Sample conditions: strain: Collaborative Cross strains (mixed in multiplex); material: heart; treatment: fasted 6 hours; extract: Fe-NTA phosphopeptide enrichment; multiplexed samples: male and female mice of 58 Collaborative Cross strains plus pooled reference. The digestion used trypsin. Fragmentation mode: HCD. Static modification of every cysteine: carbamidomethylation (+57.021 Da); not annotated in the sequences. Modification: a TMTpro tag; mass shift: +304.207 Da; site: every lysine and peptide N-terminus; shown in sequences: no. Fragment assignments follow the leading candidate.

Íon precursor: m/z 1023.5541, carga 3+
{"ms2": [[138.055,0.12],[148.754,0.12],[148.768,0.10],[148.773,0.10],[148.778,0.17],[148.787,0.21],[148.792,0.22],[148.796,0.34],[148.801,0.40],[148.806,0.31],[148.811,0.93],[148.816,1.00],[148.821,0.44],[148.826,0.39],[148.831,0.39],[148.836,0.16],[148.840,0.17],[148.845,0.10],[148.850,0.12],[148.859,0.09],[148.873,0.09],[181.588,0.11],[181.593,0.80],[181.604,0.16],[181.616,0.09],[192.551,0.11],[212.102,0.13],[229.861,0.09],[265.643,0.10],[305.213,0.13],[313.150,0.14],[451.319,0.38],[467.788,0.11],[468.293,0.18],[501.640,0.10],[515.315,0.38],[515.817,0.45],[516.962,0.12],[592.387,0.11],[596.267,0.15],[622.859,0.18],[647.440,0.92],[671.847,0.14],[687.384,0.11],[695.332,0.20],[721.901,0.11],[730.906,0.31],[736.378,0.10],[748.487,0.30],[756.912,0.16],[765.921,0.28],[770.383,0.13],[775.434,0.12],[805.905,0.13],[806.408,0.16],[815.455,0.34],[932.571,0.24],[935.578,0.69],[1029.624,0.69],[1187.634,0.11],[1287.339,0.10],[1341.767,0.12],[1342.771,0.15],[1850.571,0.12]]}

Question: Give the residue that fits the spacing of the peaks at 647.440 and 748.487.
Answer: Gap: 101.047 | Match: threonine (T) | Residue mass: 101.048

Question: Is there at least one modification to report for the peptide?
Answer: Yes, the following: phosphorylation on S3.

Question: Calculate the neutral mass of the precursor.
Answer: 3067.640 Da, obtained as 3 × (m/z − 1.00728).

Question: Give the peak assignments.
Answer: whole tag (305.213); PNT internal (313.150); y1 (451.319); b3-H3PO4 2+ (468.293); y7 2+ (515.315); y7 2+ isotope (515.817); PPDQSA internal (596.267); y9 2+ (622.859); y3 (647.440); b6 2+ (671.847); y4 (748.487); b9-H3PO4 2+ (765.921); b8-H2O 2+ (770.383); b9-H2O 2+ (805.905); b9-H2O 2+ isotope (806.408); b10-H3PO4 2+ (815.455); y6 (932.571); b3-H3PO4 (935.578); y7 (1029.624); y10 (1341.767); y10 isotope (1342.771)

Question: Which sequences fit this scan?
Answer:
1) EKS[Phospho]PPDQSAVPNTPPSTPVK - confident

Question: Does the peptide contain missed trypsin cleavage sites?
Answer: 1; cleavage was missed after K2.

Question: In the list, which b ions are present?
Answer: b6.

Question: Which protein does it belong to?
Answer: Alpha-adducin (Add1, Q9QYC0), residues 598 to 617.